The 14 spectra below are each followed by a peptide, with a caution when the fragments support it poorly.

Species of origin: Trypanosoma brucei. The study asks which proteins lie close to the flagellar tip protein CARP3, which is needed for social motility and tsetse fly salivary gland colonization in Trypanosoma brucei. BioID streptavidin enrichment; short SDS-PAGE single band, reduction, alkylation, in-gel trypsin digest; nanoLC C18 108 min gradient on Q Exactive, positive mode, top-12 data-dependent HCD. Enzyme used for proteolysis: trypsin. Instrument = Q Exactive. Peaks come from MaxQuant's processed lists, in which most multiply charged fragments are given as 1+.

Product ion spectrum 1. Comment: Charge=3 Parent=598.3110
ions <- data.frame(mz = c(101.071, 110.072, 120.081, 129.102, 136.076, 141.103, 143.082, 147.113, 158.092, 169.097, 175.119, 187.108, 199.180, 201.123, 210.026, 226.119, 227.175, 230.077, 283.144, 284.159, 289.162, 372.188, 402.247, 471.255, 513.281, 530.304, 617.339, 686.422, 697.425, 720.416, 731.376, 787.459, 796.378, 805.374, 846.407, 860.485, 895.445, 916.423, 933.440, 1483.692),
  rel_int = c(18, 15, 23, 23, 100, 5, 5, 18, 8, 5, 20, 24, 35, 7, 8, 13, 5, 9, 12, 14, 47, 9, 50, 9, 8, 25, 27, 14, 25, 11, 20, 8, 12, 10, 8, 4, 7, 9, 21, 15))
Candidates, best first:
* LLGK[Carbamidomethyl]EVYSDNSQLGGR - 0.65
* LLGKE[Carbamidomethyl]VYSDNSQLGGR - 0.05
Observed mass: 1791.911 Da
Ions assigned (best match):
101.071,Imm-Q
136.076,Imm-Y
158.092,y1-NH3
175.119,y1
199.180,a2
227.175,b2
230.077,int. DN
289.162,y3
372.188,int. GK[Carbamidomethyl]E
402.247,y4
471.255,int. GK[Carbamidomethyl]EV
513.281,y5-NH3
530.304,y5
617.339,y6
697.425,b6
731.376,y7
846.407,y8
860.485,b7
933.440,y9

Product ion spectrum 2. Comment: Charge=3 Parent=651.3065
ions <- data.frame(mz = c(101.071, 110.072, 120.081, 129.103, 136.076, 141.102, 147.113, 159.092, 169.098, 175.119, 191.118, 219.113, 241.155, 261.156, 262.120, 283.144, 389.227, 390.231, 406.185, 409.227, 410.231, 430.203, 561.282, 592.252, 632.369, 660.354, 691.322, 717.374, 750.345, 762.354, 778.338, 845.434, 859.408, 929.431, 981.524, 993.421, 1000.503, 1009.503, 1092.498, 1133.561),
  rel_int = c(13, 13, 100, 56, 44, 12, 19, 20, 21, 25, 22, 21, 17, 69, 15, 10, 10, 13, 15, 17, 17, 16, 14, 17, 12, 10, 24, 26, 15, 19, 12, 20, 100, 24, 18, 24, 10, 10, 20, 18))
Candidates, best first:
* GGSDKEGFPMVQGVMAPSR as its M+2 isotope - 0.60
* GGSDKEGFPMVQ[Deamidated]GVMAPSR as its M+1 isotope - 0.25
Observed mass: 1950.898 Da (M+2 peak)
Ions assigned (best match):
101.071,Imm-Q
120.081,Imm-F
175.119,y1
561.282,y5
660.354,y6
717.374,y7
750.345,a8
778.338,b8
845.434,y8

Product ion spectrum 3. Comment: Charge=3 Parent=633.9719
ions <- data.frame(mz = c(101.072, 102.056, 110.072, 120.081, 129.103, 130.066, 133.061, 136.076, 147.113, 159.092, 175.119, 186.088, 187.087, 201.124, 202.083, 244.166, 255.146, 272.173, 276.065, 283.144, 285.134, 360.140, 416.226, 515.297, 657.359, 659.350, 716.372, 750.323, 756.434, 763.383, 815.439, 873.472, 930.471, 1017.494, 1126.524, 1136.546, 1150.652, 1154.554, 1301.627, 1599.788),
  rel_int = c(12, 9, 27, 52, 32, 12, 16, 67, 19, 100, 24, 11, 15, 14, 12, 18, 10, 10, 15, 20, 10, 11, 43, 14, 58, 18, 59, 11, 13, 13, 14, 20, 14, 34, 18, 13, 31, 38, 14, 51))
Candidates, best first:
* GGWGQLFHSDVGGSVGS[Formyl]PK - 0.40
Observed mass: 1898.894 Da
Ions assigned:
101.072,Imm-Q
110.072,Imm-H
120.081,Imm-F
129.103,y1-H2O
147.113,y1
159.092,Imm-W
202.083,int. GGS
244.166,y2
416.226,y4
515.297,y5
659.350,y7
716.372,y8
763.383,y15-NH3++
815.439,y9
930.471,y10
1017.494,y11
1136.546,y12-H2O
1154.554,y12
1301.627,y13
1599.788,y16

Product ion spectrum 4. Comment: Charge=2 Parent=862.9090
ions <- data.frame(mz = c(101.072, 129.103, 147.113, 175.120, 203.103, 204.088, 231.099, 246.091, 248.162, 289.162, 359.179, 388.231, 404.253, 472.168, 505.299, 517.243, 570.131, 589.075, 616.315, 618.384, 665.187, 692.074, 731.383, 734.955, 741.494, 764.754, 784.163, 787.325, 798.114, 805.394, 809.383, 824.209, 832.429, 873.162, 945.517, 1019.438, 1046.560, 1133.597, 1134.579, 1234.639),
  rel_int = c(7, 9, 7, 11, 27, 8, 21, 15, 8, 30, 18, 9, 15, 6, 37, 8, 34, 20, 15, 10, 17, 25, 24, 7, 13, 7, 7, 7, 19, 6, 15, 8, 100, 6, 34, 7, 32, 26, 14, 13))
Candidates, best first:
* TEGSDTSTITSQQVGGR as its M+1 isotope - 0.99
Intensity explained: 48%
Observed mass: 1723.803 Da (M+1 peak)
Ions assigned:
101.072,Imm-Q
175.120,y1
203.103,a2
231.099,b2
289.162,y3
388.231,y4
472.168,b5-H2O
731.383,y7
832.429,y8
945.517,y9
1046.560,y10
1133.597,y11
1234.639,y12

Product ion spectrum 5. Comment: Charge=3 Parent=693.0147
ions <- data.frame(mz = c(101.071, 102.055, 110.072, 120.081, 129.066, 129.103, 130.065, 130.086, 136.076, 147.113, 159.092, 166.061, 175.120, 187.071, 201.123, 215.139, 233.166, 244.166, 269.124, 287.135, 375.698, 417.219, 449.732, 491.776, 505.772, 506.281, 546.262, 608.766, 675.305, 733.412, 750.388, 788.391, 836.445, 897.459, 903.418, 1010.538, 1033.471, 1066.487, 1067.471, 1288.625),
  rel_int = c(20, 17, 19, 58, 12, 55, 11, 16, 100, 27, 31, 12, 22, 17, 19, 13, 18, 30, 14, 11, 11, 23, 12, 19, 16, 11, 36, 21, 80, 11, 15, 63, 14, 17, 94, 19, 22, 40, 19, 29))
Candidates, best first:
* DKQHQLFLYDLEEQNR as its M+1 isotope - 0.90
Intensity explained: 62%
Observed mass: 2076.022 Da (M+1 peak)
Ions assigned:
101.071,Imm-Q
102.055,Imm-E
110.072,Imm-H
120.081,Imm-F
136.076,Imm-Y
175.120,y1
375.698,b6++
417.219,y3
505.772,b8++
546.262,y4
675.305,y5
750.388,b6
788.391,y6
897.459,b7
903.418,y7
1010.538,b8
1066.487,y8
1288.625,b10

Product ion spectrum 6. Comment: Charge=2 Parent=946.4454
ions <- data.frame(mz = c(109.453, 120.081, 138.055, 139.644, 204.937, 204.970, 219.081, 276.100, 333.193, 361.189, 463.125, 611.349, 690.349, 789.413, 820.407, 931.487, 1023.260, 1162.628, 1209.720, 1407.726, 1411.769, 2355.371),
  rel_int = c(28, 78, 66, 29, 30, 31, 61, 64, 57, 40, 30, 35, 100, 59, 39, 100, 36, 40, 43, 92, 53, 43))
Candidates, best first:
* AM[Oxidation]GLNNDEVAAVLEDWK as its M+1 isotope - 0.50
* AM[Oxidation]GLN[Deamidated]NDEVAAVLEDWK - 0.20
* AM[Oxidation]GLNN[Deamidated]DEVAAVLEDWK - 0.20
Observed mass: 1890.876 Da (M+1 peak)
Ions assigned (best match):
219.081,b2
276.100,b3
333.193,y2
690.349,y5
789.413,y6
931.487,y8

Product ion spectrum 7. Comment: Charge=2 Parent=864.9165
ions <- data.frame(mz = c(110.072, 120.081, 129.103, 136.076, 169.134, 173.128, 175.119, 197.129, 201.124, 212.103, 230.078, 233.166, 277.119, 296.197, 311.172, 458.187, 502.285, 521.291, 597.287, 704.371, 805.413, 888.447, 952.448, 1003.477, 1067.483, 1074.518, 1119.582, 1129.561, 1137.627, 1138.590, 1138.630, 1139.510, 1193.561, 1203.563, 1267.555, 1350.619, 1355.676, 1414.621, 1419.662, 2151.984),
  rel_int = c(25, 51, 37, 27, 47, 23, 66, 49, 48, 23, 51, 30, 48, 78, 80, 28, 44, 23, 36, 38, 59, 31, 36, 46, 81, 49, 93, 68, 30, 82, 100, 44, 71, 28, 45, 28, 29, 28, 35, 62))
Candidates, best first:
* LSIFEADM[Oxidation]TNTNSLR as its M+1 isotope - 0.99
Intensity explained: 37%
Observed mass: 1727.818 Da (M+1 peak)
Ions assigned:
120.081,Imm-F
173.128,a2
175.119,y1
201.124,b2
296.197,b3-H2O
704.371,y6
805.413,y7
888.447,y8-CH4SO
952.448,y8
1003.477,y9-CH4SO
1067.483,y9
1074.518,y10-CH4SO
1203.563,y11-CH4SO
1267.555,y11
1414.621,y12

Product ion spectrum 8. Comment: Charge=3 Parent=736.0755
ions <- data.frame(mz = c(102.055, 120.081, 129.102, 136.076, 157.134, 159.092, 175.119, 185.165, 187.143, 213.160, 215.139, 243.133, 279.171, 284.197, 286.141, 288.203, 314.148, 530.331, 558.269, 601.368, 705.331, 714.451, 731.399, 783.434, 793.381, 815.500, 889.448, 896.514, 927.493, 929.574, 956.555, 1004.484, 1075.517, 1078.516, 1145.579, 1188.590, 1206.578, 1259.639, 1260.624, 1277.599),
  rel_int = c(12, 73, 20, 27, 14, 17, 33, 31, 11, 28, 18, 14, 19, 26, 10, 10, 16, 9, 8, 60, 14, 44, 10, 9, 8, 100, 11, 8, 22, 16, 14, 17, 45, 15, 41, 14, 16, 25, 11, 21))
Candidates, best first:
* LELAHNDIGDAGAITLAELLR as its M+1 isotope - 0.90
Intensity explained: 41%
Observed mass: 2205.205 Da (M+1 peak)
Ions assigned:
102.055,Imm-E
175.119,y1
215.139,a2
243.133,b2
286.141,int. DIG
288.203,y2
530.331,y4
601.368,y5
714.451,y6
793.381,b7
815.500,y7
889.448,b8-NH3
1078.516,b10
1206.578,b12
1277.599,b13

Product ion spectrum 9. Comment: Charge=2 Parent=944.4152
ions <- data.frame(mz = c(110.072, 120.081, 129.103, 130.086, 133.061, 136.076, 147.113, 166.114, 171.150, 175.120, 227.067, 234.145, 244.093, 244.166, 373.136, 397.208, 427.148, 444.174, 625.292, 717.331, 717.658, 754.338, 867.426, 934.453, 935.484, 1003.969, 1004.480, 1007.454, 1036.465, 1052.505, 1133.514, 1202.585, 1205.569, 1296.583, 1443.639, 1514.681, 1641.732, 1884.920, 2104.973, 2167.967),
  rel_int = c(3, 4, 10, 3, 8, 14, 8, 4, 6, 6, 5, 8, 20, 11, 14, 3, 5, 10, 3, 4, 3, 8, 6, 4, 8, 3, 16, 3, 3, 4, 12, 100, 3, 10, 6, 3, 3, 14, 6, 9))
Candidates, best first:
* DQEAFYEHLENNYSK as its M+1 isotope - 0.99
Intensity explained: 46%
Observed mass: 1886.816 Da (M+1 peak)
Ions assigned:
110.072,Imm-H
120.081,Imm-F
129.103,y1-H2O
130.086,y1-NH3
136.076,Imm-Y
147.113,y1
227.067,b2-NH3
234.145,y2
244.093,b2
373.136,b3
397.208,y3
427.148,b4-NH3
444.174,b4
625.292,y5
754.338,y6
867.426,y7
1004.480,y8
1133.514,y9
1296.583,y10
1443.639,y11
1514.681,y12

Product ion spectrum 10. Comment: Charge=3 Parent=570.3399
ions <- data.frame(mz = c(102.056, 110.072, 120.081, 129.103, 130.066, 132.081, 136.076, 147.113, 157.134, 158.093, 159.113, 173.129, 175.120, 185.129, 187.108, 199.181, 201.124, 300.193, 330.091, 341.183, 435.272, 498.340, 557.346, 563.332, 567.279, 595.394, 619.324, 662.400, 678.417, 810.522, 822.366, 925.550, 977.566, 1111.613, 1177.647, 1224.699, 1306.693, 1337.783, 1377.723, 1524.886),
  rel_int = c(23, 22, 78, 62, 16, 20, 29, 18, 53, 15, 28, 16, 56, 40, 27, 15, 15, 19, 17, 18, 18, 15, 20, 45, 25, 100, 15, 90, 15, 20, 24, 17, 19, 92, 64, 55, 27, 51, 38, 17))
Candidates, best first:
* IASVLLGEDSKPPLLR as its M+1 isotope - 0.99
Intensity explained: 41%
Observed mass: 1707.998 Da (M+1 peak)
Ions assigned:
102.056,Imm-E
157.134,a2
158.093,y1-NH3
175.120,y1
185.129,b2
300.193,int. SVL
498.340,y4
595.394,y5
810.522,y7
925.550,y8
1111.613,y10
1224.699,y11
1337.783,y12

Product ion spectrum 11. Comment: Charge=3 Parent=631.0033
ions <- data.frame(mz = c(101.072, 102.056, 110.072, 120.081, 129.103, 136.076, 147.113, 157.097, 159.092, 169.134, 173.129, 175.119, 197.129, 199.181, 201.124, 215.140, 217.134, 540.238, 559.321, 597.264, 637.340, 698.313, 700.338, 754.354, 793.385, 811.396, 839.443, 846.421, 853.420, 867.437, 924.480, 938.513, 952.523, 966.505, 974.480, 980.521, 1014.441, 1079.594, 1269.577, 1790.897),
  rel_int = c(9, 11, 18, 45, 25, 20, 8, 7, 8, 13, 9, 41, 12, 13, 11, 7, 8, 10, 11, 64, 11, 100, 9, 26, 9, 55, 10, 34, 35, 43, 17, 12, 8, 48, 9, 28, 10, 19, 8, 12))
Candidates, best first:
* VPFVGHSELLLTGSYDR as its M+1 isotope - 0.90
Intensity explained: 68%
Observed mass: 1889.988 Da (M+1 peak)
Ions assigned:
102.056,Imm-E
110.072,Imm-H
120.081,Imm-F
129.103,int. VG-CO
136.076,Imm-Y
157.097,int. VG
169.134,a2
175.119,y1
197.129,b2
215.140,int. LT
540.238,y4
597.264,y5
698.313,y6
793.385,y7-H2O
811.396,y7
853.420,b8
924.480,y8
938.513,a9
966.505,b9
1079.594,b10
1790.897,y16

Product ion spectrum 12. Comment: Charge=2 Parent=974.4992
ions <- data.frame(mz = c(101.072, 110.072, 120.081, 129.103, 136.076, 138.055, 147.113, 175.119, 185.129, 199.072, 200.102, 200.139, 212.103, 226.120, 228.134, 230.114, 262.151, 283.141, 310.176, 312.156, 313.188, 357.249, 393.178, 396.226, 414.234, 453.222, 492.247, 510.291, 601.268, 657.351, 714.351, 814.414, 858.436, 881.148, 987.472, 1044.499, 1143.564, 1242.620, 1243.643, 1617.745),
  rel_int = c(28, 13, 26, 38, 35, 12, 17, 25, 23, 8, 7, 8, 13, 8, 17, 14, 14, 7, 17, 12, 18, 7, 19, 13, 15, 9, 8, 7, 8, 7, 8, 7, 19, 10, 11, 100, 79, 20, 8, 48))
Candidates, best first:
* LAQTYQVVGESNFSLYK as its M+1 isotope - 0.99
Intensity explained: 73%
Observed mass: 1946.984 Da (M+1 peak)
Ions assigned:
101.072,Imm-Q
120.081,Imm-F
129.103,y1-H2O
136.076,Imm-Y
147.113,y1
185.129,b2
200.102,int. AQ
200.139,int. QV-CO
212.103,int. QT-H2O
228.134,int. QV
230.114,int. QT
310.176,y2
313.188,b3
393.178,int. QTY
396.226,b4-H2O
414.234,b4
492.247,int. TYQV
510.291,y4
657.351,y5
858.436,y7
987.472,y8
1044.499,y9
1143.564,y10
1242.620,y11

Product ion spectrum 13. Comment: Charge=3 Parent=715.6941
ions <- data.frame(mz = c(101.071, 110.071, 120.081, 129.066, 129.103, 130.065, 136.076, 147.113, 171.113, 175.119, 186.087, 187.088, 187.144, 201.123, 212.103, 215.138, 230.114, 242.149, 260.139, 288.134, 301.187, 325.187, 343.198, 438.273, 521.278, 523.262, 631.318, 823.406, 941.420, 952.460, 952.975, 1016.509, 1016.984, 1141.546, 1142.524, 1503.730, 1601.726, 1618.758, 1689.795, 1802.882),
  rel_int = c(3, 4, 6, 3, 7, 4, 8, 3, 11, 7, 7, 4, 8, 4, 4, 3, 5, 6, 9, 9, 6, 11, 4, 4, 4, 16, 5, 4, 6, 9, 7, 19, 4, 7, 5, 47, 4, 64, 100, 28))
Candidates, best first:
* LGATLAN[Deamidated]GNRPQEALDAYNR - 0.65
Observed mass: 2144.060 Da
Ions assigned:
101.071,Imm-Q
129.066,int. GA
136.076,Imm-Y
171.113,b2
175.119,y1
187.144,int. TL-CO
212.103,int. GAT-H2O
215.138,int. TL
230.114,int. GAT
242.149,b3
325.187,b4-H2O
343.198,b4
438.273,b5-H2O
523.262,y4
952.460,y17++
1503.730,y13
1601.726,y14-NH3
1618.758,y14
1689.795,y15
1802.882,y16

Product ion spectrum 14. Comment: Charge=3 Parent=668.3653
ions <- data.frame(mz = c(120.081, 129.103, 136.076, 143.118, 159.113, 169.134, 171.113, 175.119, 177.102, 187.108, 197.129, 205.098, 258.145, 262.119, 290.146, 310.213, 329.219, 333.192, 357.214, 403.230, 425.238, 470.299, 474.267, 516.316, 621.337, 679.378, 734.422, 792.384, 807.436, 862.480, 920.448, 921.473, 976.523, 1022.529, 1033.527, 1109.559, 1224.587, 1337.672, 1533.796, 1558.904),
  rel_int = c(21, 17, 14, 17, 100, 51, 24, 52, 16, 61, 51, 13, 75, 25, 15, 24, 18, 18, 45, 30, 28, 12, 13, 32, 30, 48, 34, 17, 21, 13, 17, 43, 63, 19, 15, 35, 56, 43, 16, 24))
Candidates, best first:
* SVAVLPVIDSTNQYLLDR - 0.99
Intensity explained: 73%
Observed mass: 2002.074 Da
Termini: one end was not made by the enzyme
Ions assigned:
136.076,Imm-Y
143.118,int. VA-CO
159.113,a2
169.134,int. PV-CO
171.113,int. VA
175.119,y1
187.108,b2
197.129,int. PV
258.145,b3
290.146,y2
310.213,int. VLP
329.219,a4
357.214,b4
403.230,y3
425.238,int. PVID
470.299,b5
516.316,y4
679.378,y5
807.436,y6
921.473,y7
1022.529,y8
1109.559,y9
1224.587,y10
1337.672,y11
1533.796,y13